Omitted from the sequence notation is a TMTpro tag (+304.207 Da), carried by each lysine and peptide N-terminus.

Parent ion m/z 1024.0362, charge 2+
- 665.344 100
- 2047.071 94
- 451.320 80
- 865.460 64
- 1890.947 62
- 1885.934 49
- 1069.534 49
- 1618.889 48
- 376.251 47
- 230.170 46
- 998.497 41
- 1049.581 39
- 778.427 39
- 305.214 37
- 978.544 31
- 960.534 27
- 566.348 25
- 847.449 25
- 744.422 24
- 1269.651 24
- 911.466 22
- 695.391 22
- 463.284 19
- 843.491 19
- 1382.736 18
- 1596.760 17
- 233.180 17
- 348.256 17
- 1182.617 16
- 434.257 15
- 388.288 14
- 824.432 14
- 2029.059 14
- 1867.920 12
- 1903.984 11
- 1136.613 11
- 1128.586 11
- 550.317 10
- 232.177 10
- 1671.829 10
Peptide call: ASSDLSIASSEEDK
Conf.: 99%
Chemical formula: C73[13C]14H145N17[15N]4O34
Calculated mass: 2046.0614 Da
Precursor error: -1.7 ppm
Matched intensity: 72%
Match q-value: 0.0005
Observed mass: 2046.058 Da
Fragment annotation: 451.320 = y1 | 566.348 = y2 | 695.391 = y3 | 824.432 = y4 | 911.466 = y5 | 998.497 = y6 | 1069.534 = y7 | 1182.617 = y8 | 1269.651 = y9 | 1382.736 = y10 | 1671.829 = y13 | 376.251 = b1 | 463.284 = b2 | 550.317 = b3 | 665.344 = b4 | 778.427 = b5 | 865.460 = b6 | 978.544 = b7 | 1049.581 = b8 | 1136.613 = b9 | 1596.760 = b13 | 847.449 = b6-18 | 960.534 = b7-18 | 348.256 = a1 | 2047.071 = p | 305.214 = cleaved tag

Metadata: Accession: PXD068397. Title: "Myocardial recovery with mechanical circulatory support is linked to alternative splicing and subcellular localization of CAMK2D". Material from Homo sapiens was analysed. enzyme=trypsin. The peptides were measured on Q Exactive HF-X. Charge deconvolution was applied to those fragments whose charge was readable.